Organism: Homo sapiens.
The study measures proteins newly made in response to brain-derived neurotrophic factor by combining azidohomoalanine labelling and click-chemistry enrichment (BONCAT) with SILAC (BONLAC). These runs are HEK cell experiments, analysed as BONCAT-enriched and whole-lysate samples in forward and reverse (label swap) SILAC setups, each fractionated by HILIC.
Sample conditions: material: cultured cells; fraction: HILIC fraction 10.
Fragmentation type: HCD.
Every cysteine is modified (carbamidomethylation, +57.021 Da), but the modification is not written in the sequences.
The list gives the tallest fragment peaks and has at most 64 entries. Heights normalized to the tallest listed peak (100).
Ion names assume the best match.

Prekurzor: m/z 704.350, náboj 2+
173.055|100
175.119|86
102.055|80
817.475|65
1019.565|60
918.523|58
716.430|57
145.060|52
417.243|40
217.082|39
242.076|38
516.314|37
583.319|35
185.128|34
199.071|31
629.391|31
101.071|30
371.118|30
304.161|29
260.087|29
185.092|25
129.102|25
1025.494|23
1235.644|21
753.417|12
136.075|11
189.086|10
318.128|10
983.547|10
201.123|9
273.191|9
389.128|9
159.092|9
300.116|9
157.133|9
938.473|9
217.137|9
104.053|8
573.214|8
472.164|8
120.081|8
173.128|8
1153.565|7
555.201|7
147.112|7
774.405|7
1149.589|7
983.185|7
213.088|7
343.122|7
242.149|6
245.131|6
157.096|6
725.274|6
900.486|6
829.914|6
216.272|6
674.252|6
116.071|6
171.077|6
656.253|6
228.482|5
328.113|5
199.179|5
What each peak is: Imm-E = 102.055, a1 = 145.060, internal-TS-H2O = 171.077, b1 = 173.055, internal-SL-CO = 173.128, y1 = 175.119, internal-TS = 189.086, internal-SE-H2O = 199.071, internal-SL = 201.123, internal-SE = 217.082, b2-H2O = 242.076, b2 = 260.087, internal-SET-H2O = 300.116, y2 = 304.161, internal-SET = 318.128, b3-H2O = 371.118, b3 = 389.128, y3 = 417.243, b4-H2O = 472.164, y4 = 516.314, b5-H2O = 573.214, y5 = 629.391, b6-H2O = 674.252, y6 = 716.430, y7 = 817.475, y8 = 918.523, y9 = 1019.565, y11 = 1235.644
Proposed peptide: (+43.01)-ESETTTSLVLER [0.99]
Mods: carbamylation on the N-terminus; Molecular formula: C57H98N16O25; Intensity explained: 71%; Order not shown by the fragments: none